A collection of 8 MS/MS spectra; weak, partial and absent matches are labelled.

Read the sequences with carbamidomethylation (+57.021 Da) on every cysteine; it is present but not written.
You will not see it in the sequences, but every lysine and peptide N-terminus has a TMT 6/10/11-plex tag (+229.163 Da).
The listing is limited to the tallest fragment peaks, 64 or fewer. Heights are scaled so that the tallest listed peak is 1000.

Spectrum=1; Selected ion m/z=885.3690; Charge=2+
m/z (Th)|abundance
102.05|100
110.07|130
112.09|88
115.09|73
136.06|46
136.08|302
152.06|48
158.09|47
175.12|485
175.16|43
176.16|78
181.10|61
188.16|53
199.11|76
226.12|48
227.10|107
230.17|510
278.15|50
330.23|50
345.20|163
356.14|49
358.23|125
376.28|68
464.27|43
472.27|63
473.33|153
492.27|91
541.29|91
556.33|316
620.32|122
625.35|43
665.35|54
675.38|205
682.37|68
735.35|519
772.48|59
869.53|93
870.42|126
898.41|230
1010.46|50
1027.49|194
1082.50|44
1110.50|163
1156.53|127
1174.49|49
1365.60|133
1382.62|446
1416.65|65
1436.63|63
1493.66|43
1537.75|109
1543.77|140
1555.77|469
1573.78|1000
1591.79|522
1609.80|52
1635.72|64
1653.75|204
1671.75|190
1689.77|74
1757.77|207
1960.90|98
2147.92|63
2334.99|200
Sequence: QNS[Phospho]S[Phospho]SSDSGGSIVR (0.30); else QNS[Phospho]SSS[Phospho]DSGGSIVR (0.20); else QNS[Phospho]SS[Phospho]SDSGGSIVR (0.20)
The fragments leave the site open.
Peak labels, assuming the first: [(112.09, "immonium R-NH3"), (158.09, "y1-NH3"), (175.12, "y1"), (230.17, "whole tag"), (330.23, "a1"), (358.23, "b1"), (472.27, "b2"), (541.29, "b3-H3PO4"), (675.38, "y7")]

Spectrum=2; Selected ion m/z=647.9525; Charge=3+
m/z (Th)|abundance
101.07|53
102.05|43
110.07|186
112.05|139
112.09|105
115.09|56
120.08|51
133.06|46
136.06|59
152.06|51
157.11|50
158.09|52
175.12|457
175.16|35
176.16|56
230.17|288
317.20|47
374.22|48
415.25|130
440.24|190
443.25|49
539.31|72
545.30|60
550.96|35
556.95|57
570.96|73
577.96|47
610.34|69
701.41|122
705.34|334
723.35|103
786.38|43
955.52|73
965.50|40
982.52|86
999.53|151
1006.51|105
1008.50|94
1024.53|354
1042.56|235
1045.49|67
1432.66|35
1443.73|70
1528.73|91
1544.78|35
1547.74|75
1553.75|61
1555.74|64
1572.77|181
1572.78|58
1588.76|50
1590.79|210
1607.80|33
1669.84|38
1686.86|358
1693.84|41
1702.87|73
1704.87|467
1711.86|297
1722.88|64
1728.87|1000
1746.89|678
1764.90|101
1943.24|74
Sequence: SGS[Phospho]FDS[Phospho]RDRLQER (0.99)
Precursor error: +0.6 ppm
Taxon: Homo sapiens
Peak labels: [(101.07, "immonium Q"), (102.05, "immonium E"), (112.09, "immonium R-NH3"), (120.08, "immonium F"), (157.11, "y1-H2O"), (158.09, "y1-NH3"), (175.12, "y1"), (230.17, "whole tag"), (317.20, "b1"), (374.22, "b2"), (443.25, "b3-H3PO4"), (545.30, "y4"), (701.41, "y5"), (705.34, "b5-H3PO4"), (955.52, "y7-NH3")]

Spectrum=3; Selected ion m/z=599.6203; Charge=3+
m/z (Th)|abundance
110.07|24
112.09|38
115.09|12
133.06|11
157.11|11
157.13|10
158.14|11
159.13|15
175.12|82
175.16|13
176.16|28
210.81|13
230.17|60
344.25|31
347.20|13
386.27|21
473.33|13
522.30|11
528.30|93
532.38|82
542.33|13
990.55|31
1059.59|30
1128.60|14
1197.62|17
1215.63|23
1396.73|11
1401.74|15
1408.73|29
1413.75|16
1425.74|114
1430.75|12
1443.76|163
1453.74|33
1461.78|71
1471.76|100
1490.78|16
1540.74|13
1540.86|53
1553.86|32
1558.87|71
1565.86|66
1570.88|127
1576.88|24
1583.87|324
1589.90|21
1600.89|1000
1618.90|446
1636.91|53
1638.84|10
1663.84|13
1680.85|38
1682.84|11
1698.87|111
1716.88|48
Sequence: RS[Phospho]SS[Phospho]GGSQEKR (0.50); else RSS[Phospho]S[Phospho]GGSQEKR (0.35)
The fragments leave the site open.
Peak labels, assuming the first: [(112.09, "immonium R-NH3"), (157.11, "y1-H2O"), (175.12, "y1"), (230.17, "whole tag"), (386.27, "b1"), (532.38, "y2"), (542.33, "b3-H3PO4"), (990.55, "y7"), (1059.59, "y8-H3PO4")]

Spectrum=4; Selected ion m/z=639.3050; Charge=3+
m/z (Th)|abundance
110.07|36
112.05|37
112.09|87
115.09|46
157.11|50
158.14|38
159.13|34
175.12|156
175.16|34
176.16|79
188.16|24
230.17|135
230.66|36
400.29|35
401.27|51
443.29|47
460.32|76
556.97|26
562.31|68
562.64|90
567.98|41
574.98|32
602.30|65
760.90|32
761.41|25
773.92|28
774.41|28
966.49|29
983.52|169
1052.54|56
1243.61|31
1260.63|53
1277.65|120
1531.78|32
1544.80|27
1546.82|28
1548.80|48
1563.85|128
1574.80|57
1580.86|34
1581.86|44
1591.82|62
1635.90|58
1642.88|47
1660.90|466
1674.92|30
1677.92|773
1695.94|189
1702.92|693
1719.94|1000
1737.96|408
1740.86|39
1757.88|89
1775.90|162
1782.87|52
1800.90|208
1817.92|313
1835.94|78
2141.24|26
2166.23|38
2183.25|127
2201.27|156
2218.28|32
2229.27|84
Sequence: GRS[Phospho]RS[Phospho]PQRPGWSR (0.90)
Precursor error: +0.1 ppm
Taxon: Homo sapiens
Peak labels: [(112.09, "immonium R-NH3"), (157.11, "y1-H2O"), (175.12, "y1"), (230.17, "whole tag"), (443.29, "b2"), (602.30, "y5"), (966.49, "y8-NH3"), (983.52, "y8"), (1052.54, "y9-H3PO4")]

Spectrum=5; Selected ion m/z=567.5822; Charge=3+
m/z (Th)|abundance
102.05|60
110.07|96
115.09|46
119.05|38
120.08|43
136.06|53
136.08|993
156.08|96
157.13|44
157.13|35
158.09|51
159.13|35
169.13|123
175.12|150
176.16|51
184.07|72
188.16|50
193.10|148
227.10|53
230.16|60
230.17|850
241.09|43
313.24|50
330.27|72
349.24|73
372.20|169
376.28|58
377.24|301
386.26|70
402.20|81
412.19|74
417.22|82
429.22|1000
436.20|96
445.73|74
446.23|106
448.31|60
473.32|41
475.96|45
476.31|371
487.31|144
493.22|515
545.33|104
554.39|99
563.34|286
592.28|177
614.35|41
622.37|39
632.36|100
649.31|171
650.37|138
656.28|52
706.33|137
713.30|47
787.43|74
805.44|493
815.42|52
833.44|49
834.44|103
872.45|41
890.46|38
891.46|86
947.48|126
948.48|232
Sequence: FVSSGS[Phospho]GGGYGGGM[Oxidation]R (0.95)
Precursor error: +1.1 ppm
Taxon: Homo sapiens
Peak labels: [(120.08, "immonium F"), (136.08, "immonium Y"), (158.09, "y1-NH3"), (175.12, "y1"), (230.17, "whole tag"), (349.24, "a1"), (372.20, "y4-CH4SO"), (377.24, "b1"), (429.22, "y5-CH4SO"), (436.20, "y4"), (448.31, "a2"), (476.31, "b2"), (493.22, "y5"), (545.33, "b3-H2O"), (563.34, "b3"), (592.28, "y6-CH4SO"), (622.37, "a4"), (632.36, "b4-H2O"), (649.31, "y7-CH4SO"), (650.37, "b4"), (656.28, "y6"), (706.33, "y8-CH4SO"), (713.30, "y7"), (833.44, "b7-H3PO4"), (890.46, "b8-H3PO4"), (947.48, "b9-H3PO4")]

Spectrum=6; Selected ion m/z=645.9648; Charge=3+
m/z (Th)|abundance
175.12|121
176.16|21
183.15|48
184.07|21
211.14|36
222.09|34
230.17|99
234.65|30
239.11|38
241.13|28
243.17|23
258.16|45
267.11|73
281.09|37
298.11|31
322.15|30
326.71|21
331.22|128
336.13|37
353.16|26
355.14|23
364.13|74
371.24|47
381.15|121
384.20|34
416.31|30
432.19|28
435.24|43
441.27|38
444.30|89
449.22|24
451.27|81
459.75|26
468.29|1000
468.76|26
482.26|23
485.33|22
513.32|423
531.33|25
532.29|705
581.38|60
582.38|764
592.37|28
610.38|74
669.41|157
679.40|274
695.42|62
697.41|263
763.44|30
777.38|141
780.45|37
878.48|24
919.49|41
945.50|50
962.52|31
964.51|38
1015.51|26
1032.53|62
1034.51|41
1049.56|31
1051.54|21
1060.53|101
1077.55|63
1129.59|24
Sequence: TIS[Phospho]PSTS[Phospho]NNIPLM[Oxidation]R (0.50); else TIS[Phospho]PST[Phospho]SNNIPLM[Oxidation]R (0.15); else TIS[Phospho]PS[Phospho]TSNNIPLM[Oxidation]R (0.10); else TISPS[Phospho]TS[Phospho]NNIPLM[Oxidation]R (0.10)
The fragments leave the site open.
Peak labels, assuming the first: [(175.12, "y1"), (230.17, "whole tag"), (258.16, "y2-CH4SO"), (322.15, "y2"), (331.22, "b1"), (371.24, "y3-CH4SO"), (416.31, "a2"), (435.24, "y3"), (444.30, "b2"), (468.29, "y4-CH4SO"), (513.32, "b3-H3PO4"), (532.29, "y4"), (581.38, "y5-CH4SO"), (610.38, "b4-H3PO4"), (695.42, "y6-CH4SO"), (697.41, "b5-H3PO4"), (777.38, "b5-H2O")]

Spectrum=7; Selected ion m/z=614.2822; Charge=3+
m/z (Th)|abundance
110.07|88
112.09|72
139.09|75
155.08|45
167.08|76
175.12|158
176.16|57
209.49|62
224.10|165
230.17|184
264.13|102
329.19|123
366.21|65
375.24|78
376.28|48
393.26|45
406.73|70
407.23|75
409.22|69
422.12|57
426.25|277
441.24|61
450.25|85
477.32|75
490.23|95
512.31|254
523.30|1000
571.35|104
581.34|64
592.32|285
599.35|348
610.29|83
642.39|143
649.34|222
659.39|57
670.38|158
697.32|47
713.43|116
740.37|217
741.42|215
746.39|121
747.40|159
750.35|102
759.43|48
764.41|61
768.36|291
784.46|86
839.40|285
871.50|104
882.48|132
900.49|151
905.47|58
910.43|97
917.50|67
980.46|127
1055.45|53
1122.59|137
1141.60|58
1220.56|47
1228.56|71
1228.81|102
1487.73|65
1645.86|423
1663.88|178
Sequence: RGS[Phospho]SAAASPGS[Phospho]PPPGR (0.90); else RGS[Phospho]SAAAS[Phospho]PGSPPPGR (0.05)
The fragments leave the site open.
Precursor error: +0.8 ppm
Taxon: Homo sapiens
Peak labels, assuming the first: [(112.09, "immonium R-NH3"), (155.08, "int PG"), (175.12, "y1"), (230.17, "whole tag"), (329.19, "y3"), (406.73, "b7-H3PO4^2"), (409.22, "y4-NH3"), (426.25, "y4"), (450.25, "b8-H3PO4^2"), (490.23, "b8-H2O^2"), (512.31, "b3-H3PO4"), (523.30, "y5"), (592.32, "y6-H3PO4"), (599.35, "b4-H3PO4"), (610.29, "b3"), (649.34, "y7-H3PO4"), (670.38, "b5-H3PO4"), (697.32, "b4"), (740.37, "a5"), (741.42, "b6-H3PO4"), (746.39, "y8-H3PO4"), (750.35, "b5-H2O"), (768.36, "b5"), (839.40, "b6"), (910.43, "b7"), (1220.56, "b11-H3PO4")]

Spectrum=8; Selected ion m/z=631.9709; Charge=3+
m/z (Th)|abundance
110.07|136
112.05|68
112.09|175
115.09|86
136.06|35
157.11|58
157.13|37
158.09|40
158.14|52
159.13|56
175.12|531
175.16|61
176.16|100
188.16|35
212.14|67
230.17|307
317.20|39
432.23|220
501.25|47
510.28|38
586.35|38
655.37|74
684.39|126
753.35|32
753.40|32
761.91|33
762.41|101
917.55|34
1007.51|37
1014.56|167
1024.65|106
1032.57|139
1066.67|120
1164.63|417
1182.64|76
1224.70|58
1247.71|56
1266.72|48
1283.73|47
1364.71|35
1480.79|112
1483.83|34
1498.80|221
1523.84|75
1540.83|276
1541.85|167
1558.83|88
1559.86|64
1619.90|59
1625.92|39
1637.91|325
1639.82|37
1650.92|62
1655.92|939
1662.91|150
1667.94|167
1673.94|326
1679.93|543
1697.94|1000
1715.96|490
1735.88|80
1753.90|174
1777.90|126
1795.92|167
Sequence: SDS[Phospho]KSS[Phospho]PQAGRR (0.45); else SDSKS[Phospho]S[Phospho]PQAGRR (0.25); else SDS[Phospho]KS[Phospho]SPQAGRR (0.15)
The fragments leave the site open.
Taxon: Homo sapiens
Peak labels, assuming the first: [(112.09, "immonium R-NH3"), (157.11, "y1-H2O"), (158.09, "y1-NH3"), (175.12, "y1"), (230.17, "whole tag"), (317.20, "b1"), (432.23, "b2"), (501.25, "b3-H3PO4"), (684.39, "y6"), (753.40, "y7-H3PO4"), (1364.71, "y10-H3PO4")]

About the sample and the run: Species sampled: Homo sapiens. Sorted SFTPCtdTomato+ iAEC2s on day 113; guanidinium lysis, trypsin digestion, TMT-11plex labelling, high-pH reverse-phase fractionation into 12 fractions, Fe-NTA phosphopeptide enrichment; nanoLC-MS/MS on Q Exactive HF-X with HCD. enzyme=trypsin. Spectrometer: Q Exactive HF-X. Where isotope peaks gave a fragment's charge, it was converted to its singly charged m/z.